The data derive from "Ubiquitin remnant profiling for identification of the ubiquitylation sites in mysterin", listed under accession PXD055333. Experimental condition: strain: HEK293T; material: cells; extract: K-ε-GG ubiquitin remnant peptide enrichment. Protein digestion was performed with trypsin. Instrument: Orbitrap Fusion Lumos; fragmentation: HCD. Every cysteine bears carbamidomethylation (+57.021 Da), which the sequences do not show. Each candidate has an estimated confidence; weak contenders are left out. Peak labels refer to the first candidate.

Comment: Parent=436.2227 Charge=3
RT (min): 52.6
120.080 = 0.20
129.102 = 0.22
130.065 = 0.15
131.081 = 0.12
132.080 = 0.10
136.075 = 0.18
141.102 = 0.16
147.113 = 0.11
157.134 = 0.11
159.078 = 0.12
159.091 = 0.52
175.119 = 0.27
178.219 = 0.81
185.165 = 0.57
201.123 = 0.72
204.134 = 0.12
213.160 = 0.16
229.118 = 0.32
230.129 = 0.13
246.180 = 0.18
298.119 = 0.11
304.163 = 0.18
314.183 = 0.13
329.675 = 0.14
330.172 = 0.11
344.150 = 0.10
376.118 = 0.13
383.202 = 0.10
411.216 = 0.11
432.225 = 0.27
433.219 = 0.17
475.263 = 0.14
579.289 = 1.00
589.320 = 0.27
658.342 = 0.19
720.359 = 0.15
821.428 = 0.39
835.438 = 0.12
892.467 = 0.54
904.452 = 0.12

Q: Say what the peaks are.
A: {"immonium F": 120.080, "immonium W": 159.091, "y1": 175.119, "a2": 201.123, "b2": 229.118, "y2": 304.163, "int. AK[GG]": 314.183, "y5^2": 411.216, "y3": 432.225, "y4": 579.289, "y5": 821.428, "y6": 892.467}

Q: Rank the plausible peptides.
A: VEWAK[GG]FQER
ID confidence: 99%

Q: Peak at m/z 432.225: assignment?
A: That's y3 at m/z 432.225, in other words the last 3 residues (QER), charge 1+.

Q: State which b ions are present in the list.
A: b2.